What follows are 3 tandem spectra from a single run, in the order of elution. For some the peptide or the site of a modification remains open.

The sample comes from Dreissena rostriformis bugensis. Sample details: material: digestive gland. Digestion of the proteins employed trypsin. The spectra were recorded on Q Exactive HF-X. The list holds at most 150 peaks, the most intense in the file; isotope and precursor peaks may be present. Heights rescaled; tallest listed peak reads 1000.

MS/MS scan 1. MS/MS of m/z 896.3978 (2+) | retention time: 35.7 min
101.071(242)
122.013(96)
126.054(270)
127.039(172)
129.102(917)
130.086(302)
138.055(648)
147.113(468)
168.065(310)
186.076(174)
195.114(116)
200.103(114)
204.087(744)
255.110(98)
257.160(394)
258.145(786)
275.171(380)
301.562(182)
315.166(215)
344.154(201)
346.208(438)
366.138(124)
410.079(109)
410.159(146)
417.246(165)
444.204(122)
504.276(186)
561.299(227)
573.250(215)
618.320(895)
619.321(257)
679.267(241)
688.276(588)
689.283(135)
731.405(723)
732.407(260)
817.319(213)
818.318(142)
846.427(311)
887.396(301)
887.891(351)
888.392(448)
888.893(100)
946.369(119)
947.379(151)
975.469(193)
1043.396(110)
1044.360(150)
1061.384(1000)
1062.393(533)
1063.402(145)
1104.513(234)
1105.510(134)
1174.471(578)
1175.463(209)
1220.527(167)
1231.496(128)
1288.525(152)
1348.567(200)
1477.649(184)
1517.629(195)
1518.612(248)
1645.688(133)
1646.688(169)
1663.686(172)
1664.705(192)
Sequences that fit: no reliable match

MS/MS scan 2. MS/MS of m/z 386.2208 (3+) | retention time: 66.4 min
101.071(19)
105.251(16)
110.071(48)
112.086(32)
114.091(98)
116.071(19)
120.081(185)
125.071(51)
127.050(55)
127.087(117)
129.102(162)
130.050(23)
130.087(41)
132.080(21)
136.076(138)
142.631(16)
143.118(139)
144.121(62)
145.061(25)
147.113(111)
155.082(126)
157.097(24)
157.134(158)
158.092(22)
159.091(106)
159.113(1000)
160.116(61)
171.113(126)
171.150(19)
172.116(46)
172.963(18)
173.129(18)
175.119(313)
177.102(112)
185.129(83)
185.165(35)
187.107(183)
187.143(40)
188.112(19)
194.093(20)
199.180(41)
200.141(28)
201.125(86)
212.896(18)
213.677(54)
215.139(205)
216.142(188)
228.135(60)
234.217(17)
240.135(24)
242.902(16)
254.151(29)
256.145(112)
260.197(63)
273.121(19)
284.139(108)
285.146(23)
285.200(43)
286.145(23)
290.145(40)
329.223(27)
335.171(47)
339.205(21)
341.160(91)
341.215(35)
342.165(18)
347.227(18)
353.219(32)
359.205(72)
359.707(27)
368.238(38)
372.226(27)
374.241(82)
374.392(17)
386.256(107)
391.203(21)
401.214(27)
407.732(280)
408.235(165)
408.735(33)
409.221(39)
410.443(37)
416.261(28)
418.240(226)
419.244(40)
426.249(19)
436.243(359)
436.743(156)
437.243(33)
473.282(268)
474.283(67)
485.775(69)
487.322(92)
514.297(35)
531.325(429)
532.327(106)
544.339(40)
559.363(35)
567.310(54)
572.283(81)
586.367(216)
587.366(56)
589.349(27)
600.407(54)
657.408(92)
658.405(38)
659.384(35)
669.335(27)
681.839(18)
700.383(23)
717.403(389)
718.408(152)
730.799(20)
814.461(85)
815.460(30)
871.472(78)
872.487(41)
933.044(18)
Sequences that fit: no confident match

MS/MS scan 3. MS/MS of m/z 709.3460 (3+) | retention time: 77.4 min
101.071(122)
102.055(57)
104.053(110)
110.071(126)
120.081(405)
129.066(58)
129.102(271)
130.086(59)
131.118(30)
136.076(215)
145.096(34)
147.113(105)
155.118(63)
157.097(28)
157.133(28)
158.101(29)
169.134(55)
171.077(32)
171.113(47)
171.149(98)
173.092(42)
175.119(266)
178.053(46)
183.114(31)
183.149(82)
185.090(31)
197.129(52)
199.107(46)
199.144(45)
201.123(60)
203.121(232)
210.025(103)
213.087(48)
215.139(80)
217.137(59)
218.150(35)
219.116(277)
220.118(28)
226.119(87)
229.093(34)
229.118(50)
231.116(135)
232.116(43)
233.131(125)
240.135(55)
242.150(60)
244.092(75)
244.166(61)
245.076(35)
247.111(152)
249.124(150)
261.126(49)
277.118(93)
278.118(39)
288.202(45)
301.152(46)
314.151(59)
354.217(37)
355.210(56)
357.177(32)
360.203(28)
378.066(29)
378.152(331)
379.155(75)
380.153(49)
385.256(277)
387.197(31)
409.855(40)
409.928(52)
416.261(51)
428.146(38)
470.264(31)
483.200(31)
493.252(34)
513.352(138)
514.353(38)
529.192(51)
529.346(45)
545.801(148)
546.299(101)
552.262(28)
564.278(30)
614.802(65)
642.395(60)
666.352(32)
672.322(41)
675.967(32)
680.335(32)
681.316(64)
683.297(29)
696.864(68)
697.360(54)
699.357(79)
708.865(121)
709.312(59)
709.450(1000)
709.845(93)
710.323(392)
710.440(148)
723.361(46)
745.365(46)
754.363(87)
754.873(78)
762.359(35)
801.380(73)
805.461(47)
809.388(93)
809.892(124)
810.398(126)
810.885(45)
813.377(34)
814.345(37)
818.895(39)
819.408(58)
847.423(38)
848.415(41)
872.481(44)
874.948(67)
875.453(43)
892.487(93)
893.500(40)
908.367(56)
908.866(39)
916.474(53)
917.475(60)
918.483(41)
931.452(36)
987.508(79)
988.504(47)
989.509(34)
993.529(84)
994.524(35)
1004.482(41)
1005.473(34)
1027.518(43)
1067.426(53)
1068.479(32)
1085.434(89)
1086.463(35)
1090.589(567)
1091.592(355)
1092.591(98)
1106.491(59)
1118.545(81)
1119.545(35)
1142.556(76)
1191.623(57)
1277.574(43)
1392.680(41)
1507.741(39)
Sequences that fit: unknown